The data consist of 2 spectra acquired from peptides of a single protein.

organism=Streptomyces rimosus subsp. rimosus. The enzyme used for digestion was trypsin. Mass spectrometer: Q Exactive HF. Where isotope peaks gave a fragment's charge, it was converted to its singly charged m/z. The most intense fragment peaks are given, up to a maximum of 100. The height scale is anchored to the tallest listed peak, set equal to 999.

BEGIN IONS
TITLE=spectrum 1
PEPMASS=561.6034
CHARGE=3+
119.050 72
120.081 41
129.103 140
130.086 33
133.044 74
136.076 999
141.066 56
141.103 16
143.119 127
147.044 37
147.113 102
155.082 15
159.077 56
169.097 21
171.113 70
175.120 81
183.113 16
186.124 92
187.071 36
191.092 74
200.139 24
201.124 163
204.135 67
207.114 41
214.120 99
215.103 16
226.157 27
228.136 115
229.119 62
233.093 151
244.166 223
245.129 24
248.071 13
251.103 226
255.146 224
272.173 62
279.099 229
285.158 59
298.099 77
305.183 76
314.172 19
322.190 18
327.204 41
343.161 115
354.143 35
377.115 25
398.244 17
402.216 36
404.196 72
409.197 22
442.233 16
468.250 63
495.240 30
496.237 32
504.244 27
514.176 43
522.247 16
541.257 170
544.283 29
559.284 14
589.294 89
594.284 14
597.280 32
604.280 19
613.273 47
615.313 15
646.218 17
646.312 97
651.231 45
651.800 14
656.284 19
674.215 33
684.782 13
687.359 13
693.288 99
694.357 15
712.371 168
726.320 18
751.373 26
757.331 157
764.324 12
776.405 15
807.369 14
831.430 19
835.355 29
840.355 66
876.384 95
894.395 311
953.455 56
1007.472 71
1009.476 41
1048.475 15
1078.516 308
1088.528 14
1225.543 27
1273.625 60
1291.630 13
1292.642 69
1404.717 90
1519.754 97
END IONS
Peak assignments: 147.113 (y1); 244.166 (y2); 404.196 (y3); 541.257 (y4); 656.284 (y5); 757.331 (y6); 894.395 (y7); 1007.472 (y8); 504.244 (y8++); 1078.516 (y9); 589.294 (y10++); 1291.630 (y11); 646.312 (y11++); 1404.717 (y12); 1519.754 (y13); 279.099 (b2); 129.103 (y1-H2O); 130.086 (y1-NH3); 226.157 (y2-H2O); 876.384 (y7-H2O); 495.240 (y8-H2O++); 1273.625 (y11-H2O); 751.373 (y13-H2O++); 251.103 (a2); 143.119 (internal VA-CO); 171.113 (internal VA); 186.124 (internal NV-CO); 200.139 (internal IN-CO); 201.124 (internal DI-CO); 214.120 (internal NV); 228.136 (internal IN); 229.119 (internal DI); 285.158 (internal NVA); 298.099 (internal HC[+57.0215]); 322.190 (internal ALH); 327.204 (internal INV); 343.161 (internal DIN); 354.143 (internal HTD); 398.244 (internal INVA); 442.233 (internal DINV); 514.176 (internal TDHC[+57.0215]); 133.044 (immonium C(cam)); 136.076 (immonium Y)
Proposed peptide: YDINVALHTDHC[+57.0215]PK
Match confidence: 0.99

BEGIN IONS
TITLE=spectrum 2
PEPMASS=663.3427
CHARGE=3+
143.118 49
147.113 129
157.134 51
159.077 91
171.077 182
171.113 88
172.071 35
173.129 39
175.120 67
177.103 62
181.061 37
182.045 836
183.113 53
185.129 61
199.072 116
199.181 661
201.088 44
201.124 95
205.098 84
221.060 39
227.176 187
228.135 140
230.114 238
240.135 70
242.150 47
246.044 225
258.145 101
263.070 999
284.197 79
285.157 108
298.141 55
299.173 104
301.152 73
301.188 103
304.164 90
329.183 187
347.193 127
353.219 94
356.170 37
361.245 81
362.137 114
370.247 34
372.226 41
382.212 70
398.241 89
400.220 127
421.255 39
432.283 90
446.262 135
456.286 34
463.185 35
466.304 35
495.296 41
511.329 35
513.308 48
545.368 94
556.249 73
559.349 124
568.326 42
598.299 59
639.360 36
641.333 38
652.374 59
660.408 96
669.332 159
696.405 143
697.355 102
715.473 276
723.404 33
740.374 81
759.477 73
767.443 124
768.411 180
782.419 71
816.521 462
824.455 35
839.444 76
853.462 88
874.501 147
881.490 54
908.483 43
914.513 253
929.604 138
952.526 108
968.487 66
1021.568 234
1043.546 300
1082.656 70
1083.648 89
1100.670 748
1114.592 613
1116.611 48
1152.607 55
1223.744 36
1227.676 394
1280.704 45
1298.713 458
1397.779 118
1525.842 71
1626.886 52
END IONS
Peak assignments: 147.113 (y1); 347.193 (y3); 446.262 (y4); 559.349 (y5); 696.405 (y6); 767.443 (y7); 914.513 (y8); 1043.546 (y9); 1114.592 (y10); 1227.676 (y11); 1298.713 (y12); 1397.779 (y13); 1525.842 (y15); 1626.886 (y16); 263.070 (b2); 362.137 (b3); 463.185 (b4); 258.145 (y2-H2O); 329.183 (y3-H2O); 1280.704 (y12-H2O); 199.072 (b2-CH4SO); 298.141 (b3-CH4SO); 697.355 (b8-CH4SO); 228.135 (internal GAV); 230.114 (internal TGA); 242.150 (internal AVA); 284.197 (internal VAL); 299.173 (internal GAVA); 356.170 (internal FAH); 421.255 (internal AHIV)
Proposed peptide: DM[+15.9949]VTGAVALAEFAHIVAEK
Match confidence: 0.99

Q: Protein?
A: Fructose-bisphosphate aldolase (fba2, A0ABY3Z4Z8).

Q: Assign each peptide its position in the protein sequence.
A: DMVTGAVALAEFAHIVAEK (67-85), YDINVALHTDHCPK (86-99).

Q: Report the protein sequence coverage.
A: Covered: 33 of 340 residues = 10%.